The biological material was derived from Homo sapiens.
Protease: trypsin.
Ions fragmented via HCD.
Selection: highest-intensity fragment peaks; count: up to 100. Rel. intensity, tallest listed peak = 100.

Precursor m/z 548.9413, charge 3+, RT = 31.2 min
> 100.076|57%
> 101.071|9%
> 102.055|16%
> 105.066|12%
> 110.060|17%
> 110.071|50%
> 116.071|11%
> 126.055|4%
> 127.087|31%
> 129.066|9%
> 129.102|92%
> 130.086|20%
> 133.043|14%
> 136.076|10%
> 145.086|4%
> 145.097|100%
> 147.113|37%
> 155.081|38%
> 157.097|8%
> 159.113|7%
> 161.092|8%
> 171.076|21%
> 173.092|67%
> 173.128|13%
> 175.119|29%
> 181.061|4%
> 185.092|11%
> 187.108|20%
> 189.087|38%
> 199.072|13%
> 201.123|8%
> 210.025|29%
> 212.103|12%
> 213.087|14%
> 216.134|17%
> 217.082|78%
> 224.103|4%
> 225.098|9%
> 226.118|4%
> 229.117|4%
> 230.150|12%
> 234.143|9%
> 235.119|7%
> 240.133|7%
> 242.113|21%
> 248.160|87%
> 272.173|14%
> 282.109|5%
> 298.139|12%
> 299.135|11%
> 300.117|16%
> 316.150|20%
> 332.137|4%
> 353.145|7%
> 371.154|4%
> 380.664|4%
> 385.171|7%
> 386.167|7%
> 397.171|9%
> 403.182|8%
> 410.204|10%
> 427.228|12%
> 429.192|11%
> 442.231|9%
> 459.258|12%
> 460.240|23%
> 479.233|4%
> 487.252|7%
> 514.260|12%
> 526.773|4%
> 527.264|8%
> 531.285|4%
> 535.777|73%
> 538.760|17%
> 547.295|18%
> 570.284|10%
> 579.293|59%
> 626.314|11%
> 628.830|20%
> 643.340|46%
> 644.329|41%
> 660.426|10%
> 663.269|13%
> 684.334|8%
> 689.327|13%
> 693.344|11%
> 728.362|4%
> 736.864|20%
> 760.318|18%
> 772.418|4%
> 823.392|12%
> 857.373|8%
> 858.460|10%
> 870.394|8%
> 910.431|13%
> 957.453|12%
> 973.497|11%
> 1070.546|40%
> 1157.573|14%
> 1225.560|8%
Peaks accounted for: imm(E) (102.055); y2-17^2 (116.071); y1-18 (129.102); y1-17 (130.086); a2 (145.097); y1 (147.113); b2-18 (155.081); int. SP-28 (157.097); int. VS-28 (159.113); int. TS-28 (161.092); int. TS-18 (171.076); b2 (173.092); int. SP (185.092); int. VS (187.108); int. TS (189.087); int. SE-18 (199.072); int. EV-28 (201.123); int. PN (212.103); int. PN[+0.9840] (213.087); int. SK (216.134); int. SE (217.082); int. EV (229.117); y2-18 (230.150); b3-18 (242.113); y2 (248.160); int. SPN[+0.9840]-18 (282.109); int. SEV-18 (298.139); int. SPN (299.135); int. SPN[+0.9840] (300.117); int. SEV (316.150); b4-18 (371.154); int. SPNS (386.167); int. PSPN[+0.9840] (397.171); int. SEVS (403.182); int. PNSK (427.228); y4-18 (442.231); y4 (460.240); y9^2 (487.252); y10-18^2 (526.773); y10-17^2 (527.264); y10^2 (535.777); y11-18^2 (570.284); y11^2 (579.293); y6-18 (626.314); y12^2 (628.830); y6 (644.329); y13^2 (693.344); y14^2 (736.864); y7 (772.418); y9 (973.497); y10 (1070.546); y11 (1157.573)
Candidates:
  ATSEVSPNSKPSPN[+0.9840]TK	90%
  ATSEVSPN[+0.9840]SKPSPNTK	5%
Mods: deamidation on N14; Molecular formula: C68H113N19O28; Precursor mass error: +1.1 ppm; Matched intensity: 66%; Order not fixed by the main ion series: A1-T2, N8-S9, P11-S12, P13-N14